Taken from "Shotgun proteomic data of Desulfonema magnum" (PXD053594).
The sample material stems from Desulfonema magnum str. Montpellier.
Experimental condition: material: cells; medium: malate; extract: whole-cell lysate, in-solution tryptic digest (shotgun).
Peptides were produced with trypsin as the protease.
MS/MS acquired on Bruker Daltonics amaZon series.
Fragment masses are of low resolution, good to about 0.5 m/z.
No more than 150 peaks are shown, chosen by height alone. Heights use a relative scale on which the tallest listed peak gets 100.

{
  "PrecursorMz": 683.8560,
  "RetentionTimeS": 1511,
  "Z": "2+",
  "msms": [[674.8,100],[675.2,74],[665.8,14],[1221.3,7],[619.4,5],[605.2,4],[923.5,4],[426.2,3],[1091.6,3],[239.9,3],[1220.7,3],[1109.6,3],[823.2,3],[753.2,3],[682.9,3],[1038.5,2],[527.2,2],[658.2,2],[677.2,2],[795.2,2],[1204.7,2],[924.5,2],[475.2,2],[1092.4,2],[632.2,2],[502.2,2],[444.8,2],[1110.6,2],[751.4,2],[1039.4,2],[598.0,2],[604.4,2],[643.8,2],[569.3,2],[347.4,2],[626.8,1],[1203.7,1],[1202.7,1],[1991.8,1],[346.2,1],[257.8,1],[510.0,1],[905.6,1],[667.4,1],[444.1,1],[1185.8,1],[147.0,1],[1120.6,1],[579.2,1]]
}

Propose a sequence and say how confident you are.
EKADTAFEEAKK
Conf.: 0.99

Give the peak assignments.
y3 = 346.2; b4-18 = 426.2; y4 = 475.2; b5-18 = 527.2; y5 = 604.4; y11^2 = 619.4; parent-18^2 = 674.8; y8 = 923.5; y8 13C = 924.5; y9 = 1038.5; y9 13C = 1039.4; y10-18 = 1091.6; y10 = 1109.6; y10 13C = 1110.6

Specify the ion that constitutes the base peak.
At m/z 674.8: parent-18^2, corresponding to the whole peptide after loss of water.

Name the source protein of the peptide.
Acetate--CoA ligase (acsA1, A0A975BJM0), residues 214 to 225.

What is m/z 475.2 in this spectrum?
The peak at m/z 475.2 is y4: the last 4 residues (EAKK), charge 1+.

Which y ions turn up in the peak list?
y3, y4, y5, y8, y9, y10 and y11.